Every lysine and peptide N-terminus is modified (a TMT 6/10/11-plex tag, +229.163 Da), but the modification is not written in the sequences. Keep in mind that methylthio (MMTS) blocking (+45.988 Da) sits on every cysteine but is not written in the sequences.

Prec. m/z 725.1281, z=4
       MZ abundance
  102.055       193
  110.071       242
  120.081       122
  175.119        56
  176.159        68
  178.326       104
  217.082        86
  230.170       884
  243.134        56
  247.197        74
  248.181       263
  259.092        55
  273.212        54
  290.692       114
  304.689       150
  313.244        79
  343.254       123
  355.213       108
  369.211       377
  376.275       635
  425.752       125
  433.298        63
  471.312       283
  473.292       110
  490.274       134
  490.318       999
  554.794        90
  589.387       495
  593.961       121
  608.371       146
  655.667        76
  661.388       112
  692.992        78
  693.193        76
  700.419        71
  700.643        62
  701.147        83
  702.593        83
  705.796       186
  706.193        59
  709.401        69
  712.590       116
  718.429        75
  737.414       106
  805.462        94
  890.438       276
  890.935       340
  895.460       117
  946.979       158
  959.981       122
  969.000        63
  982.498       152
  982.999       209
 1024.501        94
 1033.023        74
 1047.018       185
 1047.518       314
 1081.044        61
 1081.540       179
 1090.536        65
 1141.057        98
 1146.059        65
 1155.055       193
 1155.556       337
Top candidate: IQHELEEAEERADIAESQ(deam)VNK
Confidence: 50%
Lower-ranked matches: LQHELEEAEERADIAESQ(deam)VNK (50%)
These differ only by I and L, which have the same mass.
Neutral mass: 2896.483 Da
What each peak is under the best match: 376.275 y1, 490.318 y2, 589.387 y3, 718.429 y4, 805.462 y5, 895.460 y14 2+, 959.981 y15 2+, 1024.501 y16 2+, 1081.044 y17 2+, 343.254 b1, 471.312 b2, 608.371 b3, 304.689 b3 2+, 737.414 b4, 369.211 b4 2+, 425.752 b5 2+, 490.274 b6 2+, 554.794 b7 2+, 890.438 b13 2+, 593.961 b13 3+, 946.979 b14 2+, 982.498 b15 2+, 1047.018 b16 2+, 1090.536 b17 2+, 1155.055 b18 2+, 473.292 y2-NH3, 700.419 y4-H2O, 1081.540 b17-H2O 2+, 1146.059 b18-H2O 2+, 217.082 int ES, 243.134 int EL, 259.092 int EE, 102.055 imm(E), 110.071 imm(H), 230.170 tag ion, 890.935 b13 2+ 13C, 982.999 b15 2+ 13C, 1047.518 b16 2+ 13C, 1155.556 b18 2+ 13C

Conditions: The material is from Mus musculus. Recorded for this sample: strain: C57BL/6J; material: quadriceps muscle; extract: TiO2 phosphopeptide enrichment (acetyl-lysine flow-through); sex: female; mixed groups: young, aged, aged + Corylin, pooled reference. The peptides result from digestion with trypsin. MS used: Orbitrap Fusion Lumos.